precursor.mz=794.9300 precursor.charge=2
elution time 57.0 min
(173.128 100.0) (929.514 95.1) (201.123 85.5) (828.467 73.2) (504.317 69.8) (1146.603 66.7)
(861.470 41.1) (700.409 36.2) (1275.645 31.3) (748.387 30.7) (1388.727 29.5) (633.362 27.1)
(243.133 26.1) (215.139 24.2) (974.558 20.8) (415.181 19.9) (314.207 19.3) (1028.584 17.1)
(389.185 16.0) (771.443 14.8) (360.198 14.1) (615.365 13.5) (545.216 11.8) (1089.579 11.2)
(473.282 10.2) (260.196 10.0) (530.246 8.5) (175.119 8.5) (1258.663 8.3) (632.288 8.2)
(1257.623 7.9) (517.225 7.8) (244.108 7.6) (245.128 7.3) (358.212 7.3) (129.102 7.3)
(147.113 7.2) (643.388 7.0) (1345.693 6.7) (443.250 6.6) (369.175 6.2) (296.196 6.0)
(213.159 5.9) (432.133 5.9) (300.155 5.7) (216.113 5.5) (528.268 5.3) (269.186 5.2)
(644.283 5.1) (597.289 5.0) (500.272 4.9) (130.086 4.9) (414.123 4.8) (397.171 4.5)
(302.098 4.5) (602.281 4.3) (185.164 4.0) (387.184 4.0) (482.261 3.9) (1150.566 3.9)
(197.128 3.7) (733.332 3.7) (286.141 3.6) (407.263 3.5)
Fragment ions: 129.102 y1-H2O | 130.086 y1-NH3 | 147.113 y1 | 173.128 a2 | 185.164 int VL-CO | 201.123 b2 | 213.159 int VL | 215.139 int LE-CO | 243.133 int LE | 245.128 int PF | 260.196 y2 | 286.141 int GDI | 296.196 b3-H2O | 300.155 int LEG | 302.098 int EGD | 314.207 b3 | 358.212 int PFL | 407.263 y3 | 415.181 int LEGD | 443.250 b4 | 482.261 b5-H2O | 500.272 b5 | 504.317 y4 | 597.289 b6-H2O | 633.362 y5 | 748.387 y6 | 861.470 y7 | 974.558 y8 | 1089.579 y9 | 1146.603 y10 | 1257.623 y11-H2O | 1275.645 y11 | 1388.727 y12
Likeliest peptide: TVLEGDILDEPFLK, confident
Mods: none
Theoretical neutral mass: 1587.8396 Da
Bond coverage: 12 of 13
Precursor neutral mass: 1587.845 Da
Order not shown by the fragments: T1-V2

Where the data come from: Taxonomy: Homo sapiens. Dissociation method: HCD.